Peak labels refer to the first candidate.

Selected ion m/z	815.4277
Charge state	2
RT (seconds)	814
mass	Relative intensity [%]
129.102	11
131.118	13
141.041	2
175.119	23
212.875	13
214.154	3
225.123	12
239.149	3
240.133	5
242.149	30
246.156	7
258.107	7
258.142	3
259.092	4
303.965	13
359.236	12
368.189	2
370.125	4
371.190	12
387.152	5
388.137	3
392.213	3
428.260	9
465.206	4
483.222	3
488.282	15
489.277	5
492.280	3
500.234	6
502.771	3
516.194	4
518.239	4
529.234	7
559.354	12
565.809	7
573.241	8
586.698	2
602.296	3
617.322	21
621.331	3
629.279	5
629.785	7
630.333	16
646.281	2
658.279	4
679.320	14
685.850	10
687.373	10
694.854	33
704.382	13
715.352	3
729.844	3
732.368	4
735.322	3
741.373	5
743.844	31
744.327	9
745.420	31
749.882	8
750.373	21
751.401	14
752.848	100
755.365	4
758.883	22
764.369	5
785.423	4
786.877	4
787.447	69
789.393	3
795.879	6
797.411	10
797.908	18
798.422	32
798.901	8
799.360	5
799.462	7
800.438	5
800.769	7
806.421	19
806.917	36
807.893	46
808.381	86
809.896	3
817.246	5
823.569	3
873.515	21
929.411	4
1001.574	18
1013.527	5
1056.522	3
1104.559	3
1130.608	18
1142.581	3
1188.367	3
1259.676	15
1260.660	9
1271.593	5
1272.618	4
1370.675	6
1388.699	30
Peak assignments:
175.119  y1+
214.154  a2+
225.123  b2-NH3+
242.149  b2+
246.156  y2+
258.107  int(QE)
259.092  int(EE)
359.236  y3+
370.125  int(EEE-H2O)
371.190  b3+
387.152  int(QEE)
388.137  int(EEE)
428.260  y7-H2O++
488.282  y4+
492.280  y8-H2O++
500.234  b4+
516.194  int(QEEE)
565.809  y9++
617.322  y5+
621.331  y10-H2O++
629.279  b5+
630.333  y10++
685.850  y11-H2O++
694.854  y11++
745.420  y6+
749.882  y12-H2O++
750.373  y12-NH3++
758.883  y12++
806.421  precursor-H2O++
806.917  precursor-NH3++
873.515  y7+
1001.574  y8+
1013.527  b8+
1130.608  y9+
1388.699  y11+
Best match: LQEEEQKKEELAR
Estimated confidence: 99%
Formula: C68H116N20O26; Precursor mass error: +2.4 ppm; Matched intensity: 40%; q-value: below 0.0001; From protein: Targeting protein for Xklp2 (TPX2, Q9ULW0); Species: Homo sapiens; Neutral mass: 1628.841 Da

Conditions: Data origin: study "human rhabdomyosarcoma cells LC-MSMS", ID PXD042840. Sampled organism(s): Homo sapiens. Sample conditions: strain: RD cell line; EV-A71 strain H; material: cells; medium: DMEM with 2% FBS; treatment: EV-A71 infection + vehicle (PBS); dose: MOI 0.01; time: 24 h. The protease used was trypsin. Run on Q Exactive HF, fragmented with HCD.